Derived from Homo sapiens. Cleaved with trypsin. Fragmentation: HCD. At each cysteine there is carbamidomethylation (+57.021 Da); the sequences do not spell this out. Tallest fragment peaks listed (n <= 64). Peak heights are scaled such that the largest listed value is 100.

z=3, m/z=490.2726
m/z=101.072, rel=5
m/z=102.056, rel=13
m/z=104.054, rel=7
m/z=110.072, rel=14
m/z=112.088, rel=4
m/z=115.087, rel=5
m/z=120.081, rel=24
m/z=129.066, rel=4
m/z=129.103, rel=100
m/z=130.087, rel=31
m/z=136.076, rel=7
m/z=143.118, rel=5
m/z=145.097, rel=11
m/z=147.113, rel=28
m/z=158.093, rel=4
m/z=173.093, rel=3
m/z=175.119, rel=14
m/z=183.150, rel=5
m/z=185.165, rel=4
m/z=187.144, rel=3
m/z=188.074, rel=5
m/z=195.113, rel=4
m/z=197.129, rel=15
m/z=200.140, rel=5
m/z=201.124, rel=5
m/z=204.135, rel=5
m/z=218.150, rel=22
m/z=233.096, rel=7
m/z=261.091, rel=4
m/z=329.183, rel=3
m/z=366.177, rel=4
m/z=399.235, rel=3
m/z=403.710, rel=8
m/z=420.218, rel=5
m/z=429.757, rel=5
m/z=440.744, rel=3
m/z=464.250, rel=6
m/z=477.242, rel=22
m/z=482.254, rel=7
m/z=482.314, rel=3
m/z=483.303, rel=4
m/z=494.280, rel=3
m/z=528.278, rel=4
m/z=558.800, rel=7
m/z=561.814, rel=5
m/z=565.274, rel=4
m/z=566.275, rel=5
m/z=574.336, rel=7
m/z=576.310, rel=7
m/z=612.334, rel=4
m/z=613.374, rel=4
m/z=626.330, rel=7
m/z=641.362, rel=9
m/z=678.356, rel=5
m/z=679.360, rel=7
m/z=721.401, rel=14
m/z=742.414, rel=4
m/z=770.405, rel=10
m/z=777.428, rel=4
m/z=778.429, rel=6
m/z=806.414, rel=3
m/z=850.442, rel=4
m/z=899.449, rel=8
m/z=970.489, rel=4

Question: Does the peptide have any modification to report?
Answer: Yes, modified as follows: cyclisation to pyroglutamate on the N-terminus.

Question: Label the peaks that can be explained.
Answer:
y1 +K: 147.11
y2 +A: 218.15
y7^2: 429.76
y8^2 +E: 494.28
y9^2 +E: 558.80
b7^2: 440.74
b9^2 +LE: 561.81
b10^2 +E: 626.33
y1-H2O: 129.10
y1-NH3: 130.09
y2-H2O: 200.14
y2-NH3: 201.12
y3-H2O: 329.18
b4-H2O: 464.25
a2: 197.13
int. ELR: 399.24
int. EELR: 528.28
immonium Q: 101.07
immonium E: 102.06
immonium R-NH3: 112.09

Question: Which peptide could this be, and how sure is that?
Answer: [Gln->pyro-Glu]-QLKEELRLEEAK
Conf.: secure, 99%
Also possible: none in contention

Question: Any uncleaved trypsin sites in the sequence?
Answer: 2 left uncut: after K3 and R7.

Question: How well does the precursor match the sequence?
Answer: Error in ppm: +1.8 (calculated m/z 490.2717).